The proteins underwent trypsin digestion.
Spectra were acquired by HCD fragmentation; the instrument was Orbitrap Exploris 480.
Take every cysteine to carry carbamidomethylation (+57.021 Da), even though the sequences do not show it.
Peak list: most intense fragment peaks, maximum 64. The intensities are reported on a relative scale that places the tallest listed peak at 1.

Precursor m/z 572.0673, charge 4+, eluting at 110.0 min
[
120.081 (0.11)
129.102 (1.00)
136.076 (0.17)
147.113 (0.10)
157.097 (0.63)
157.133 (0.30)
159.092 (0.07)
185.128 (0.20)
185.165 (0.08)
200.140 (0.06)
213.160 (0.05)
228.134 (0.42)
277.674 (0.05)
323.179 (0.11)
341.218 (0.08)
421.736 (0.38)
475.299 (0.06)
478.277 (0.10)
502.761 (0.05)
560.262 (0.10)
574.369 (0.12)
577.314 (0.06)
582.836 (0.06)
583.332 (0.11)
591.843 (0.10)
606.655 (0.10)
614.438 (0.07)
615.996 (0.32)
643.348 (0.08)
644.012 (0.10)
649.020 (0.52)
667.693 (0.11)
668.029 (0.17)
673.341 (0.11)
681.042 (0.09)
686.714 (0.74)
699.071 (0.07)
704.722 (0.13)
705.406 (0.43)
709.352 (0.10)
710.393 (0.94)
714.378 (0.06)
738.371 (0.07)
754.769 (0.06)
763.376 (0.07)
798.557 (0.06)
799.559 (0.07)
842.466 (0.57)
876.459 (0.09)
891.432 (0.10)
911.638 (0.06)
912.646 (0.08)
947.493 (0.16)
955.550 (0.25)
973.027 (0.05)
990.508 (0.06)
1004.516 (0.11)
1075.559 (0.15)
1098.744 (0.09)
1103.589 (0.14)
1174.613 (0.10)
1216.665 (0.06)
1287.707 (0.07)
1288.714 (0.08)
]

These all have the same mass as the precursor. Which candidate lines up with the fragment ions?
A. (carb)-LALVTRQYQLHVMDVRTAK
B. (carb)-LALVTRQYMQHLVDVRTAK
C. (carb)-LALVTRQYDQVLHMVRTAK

C, namely (carb)-LALVTRQYDQVLHMVRTAK. Match counts for b and y ions: 11 for A, 11 for B and 18 for C.

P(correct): 0.85
Ion assignments: a1 = 129.102, immonium Y = 136.076, y1 = 147.113, b1 = 157.097, internal AL-CO = 157.133, internal AL = 185.128, internal LV-CO = 185.165, a2 = 200.140, internal LV = 213.160, b2 = 228.134, b3 = 341.218, y7²⁺ = 421.736, y4 = 475.299, y8²⁺ = 478.277, y5 = 574.369, y10-H2O²⁺ = 582.836, y10-NH3²⁺ = 583.332, y10²⁺ = 591.843, y15³⁺ = 615.996, y16³⁺ = 649.020, y17³⁺ = 686.714, y6 = 705.406, y18³⁺ = 710.393, y7 = 842.466, y8 = 955.550, y16²⁺ = 973.027, b9 = 1103.589